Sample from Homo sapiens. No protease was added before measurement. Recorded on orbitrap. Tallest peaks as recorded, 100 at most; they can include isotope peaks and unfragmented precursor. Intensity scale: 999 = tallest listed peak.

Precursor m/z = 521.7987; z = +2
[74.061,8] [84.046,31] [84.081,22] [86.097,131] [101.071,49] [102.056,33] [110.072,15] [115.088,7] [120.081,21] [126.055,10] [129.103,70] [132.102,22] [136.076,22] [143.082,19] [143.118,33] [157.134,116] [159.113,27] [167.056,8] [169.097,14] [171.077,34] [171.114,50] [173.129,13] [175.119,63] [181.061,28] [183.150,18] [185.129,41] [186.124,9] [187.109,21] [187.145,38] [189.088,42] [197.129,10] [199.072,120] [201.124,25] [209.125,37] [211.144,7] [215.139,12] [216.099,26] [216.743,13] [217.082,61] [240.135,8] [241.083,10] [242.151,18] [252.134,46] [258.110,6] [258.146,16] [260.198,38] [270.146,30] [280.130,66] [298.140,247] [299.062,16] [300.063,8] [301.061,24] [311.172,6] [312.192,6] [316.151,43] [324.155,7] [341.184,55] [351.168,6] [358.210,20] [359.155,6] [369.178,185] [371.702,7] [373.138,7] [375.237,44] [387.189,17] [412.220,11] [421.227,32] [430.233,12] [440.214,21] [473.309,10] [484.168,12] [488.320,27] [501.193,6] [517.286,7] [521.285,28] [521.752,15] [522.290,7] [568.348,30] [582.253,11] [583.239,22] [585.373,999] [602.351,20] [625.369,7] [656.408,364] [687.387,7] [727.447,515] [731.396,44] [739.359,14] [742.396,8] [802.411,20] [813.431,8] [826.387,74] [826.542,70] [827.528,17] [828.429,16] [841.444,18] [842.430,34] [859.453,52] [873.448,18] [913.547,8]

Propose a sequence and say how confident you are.
ESVAAPITVR
Posterior probability: 99%

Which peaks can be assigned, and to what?
- y1, 175.12
- y3, 375.24
- y4, 488.32
- y5, 585.37
- y6, 656.41
- y7, 727.45
- y9, 913.55
- b2, 217.08
- b3, 316.15
- b4, 387.19
- y3-NH3, 358.21
- y5-NH3, 568.35
- b2-H2O, 199.07
- b3-H2O, 298.14
- b4-H2O, 369.18
- b5-H2O, 440.21
- a1, 102.06
- a2, 189.09
- internal AA-CO, 115.09
- internal AA, 143.08
- internal VA-CO, 143.12
- internal SV-CO, 159.11
- internal AP, 169.10
- internal VA, 171.11
- internal TV-CO, 173.13
- internal PI-CO, 183.15
- internal SV, 187.11
- internal IT-CO, 187.15
- internal IT-H2O, 197.13
- internal TV, 201.12
- internal PI, 211.14
- internal IT, 215.14
- internal AAP, 240.14
- internal VAA, 242.15
- internal SVA, 258.15
- internal PIT, 312.19
- immonium T, 74.06
- immonium E-H2O, 84.05
- immonium L/I, 86.10

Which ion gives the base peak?
Ion y5 is the peak at m/z 585.373: the last 5 residues (PITVR), charge 1+.

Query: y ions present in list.
y1, y3, y4, y5, y6, y7 and y9.

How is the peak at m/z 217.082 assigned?
m/z 217.082: b2, the first 2 residues (ES), charge 1+.

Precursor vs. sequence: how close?
The m/z should be 521.7982 in theory, so the error is +0.9 ppm.